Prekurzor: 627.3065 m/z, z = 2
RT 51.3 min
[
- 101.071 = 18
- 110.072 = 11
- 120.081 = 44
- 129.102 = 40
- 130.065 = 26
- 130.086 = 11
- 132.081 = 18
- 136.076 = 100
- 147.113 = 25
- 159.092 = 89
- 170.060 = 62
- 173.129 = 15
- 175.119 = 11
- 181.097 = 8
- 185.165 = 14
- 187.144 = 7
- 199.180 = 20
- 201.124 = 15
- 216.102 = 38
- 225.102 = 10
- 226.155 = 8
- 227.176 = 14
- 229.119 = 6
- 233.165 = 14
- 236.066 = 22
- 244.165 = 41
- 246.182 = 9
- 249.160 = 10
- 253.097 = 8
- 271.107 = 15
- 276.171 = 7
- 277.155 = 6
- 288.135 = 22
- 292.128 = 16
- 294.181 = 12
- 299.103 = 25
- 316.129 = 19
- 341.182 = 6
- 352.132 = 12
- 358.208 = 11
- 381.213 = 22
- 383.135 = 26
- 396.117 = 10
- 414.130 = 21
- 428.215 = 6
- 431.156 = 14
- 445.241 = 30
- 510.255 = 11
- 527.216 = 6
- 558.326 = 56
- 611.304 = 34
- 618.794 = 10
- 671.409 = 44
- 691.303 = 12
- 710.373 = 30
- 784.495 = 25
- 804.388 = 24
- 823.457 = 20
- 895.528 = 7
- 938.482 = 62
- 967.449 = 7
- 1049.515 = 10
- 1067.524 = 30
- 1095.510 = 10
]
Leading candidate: WEDLVTESFK, 0.99
Formula: C58H84N12O19
Calculated monoisotopic mass: 1252.5976 Da
Precursor mass error: +0.7 ppm
Cleavages seen: 9 of 9
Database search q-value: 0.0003
Protein match: Indole-3-acetaldehyde oxidase (PSYICH_LOCUS9388, A0A9P0D117)
Location: 1099-1108
Organism: Psylliodes chrysocephalus
Precursor neutral mass: 1252.598 Da
Order not fixed by the main ion series: none
Annotated peaks: 120.081 -> F immonium; 129.102 -> y(1)-H2O; 130.086 -> y(1)-NH3; 147.113 -> y(1); 159.092 -> W immonium; 277.155 -> y(2)-NH3; 288.135 -> a(2); 294.181 -> y(2); 316.129 -> b(2); 381.213 -> y(3); 431.156 -> b(3); 510.255 -> y(4); 611.304 -> y(5); 618.794 -> p-NH3++; 710.373 -> y(6); 823.457 -> y(7); 938.482 -> y(8); 1049.515 -> y(9)-H2O; 1067.524 -> y(9)
Likely also present: FKNEGDIYQLIISNPK (3+, m/z 627.00): 244.165 -> y(2); 276.171 -> b(2); 358.208 -> y(3); 445.241 -> y(4); 558.326 -> y(5); 671.409 -> y(6); 691.303 -> b(6); 784.495 -> y(7); 804.388 -> b(7); 967.449 -> b(8); 1095.510 -> b(9)

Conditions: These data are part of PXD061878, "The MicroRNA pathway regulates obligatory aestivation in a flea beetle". organism=Psylliodes chrysocephalus. Sample details: material: whole body, adult females (pool of 4). Digest: trypsin. Fragmentation was carried out by HCD, with Q Exactive as the instrument.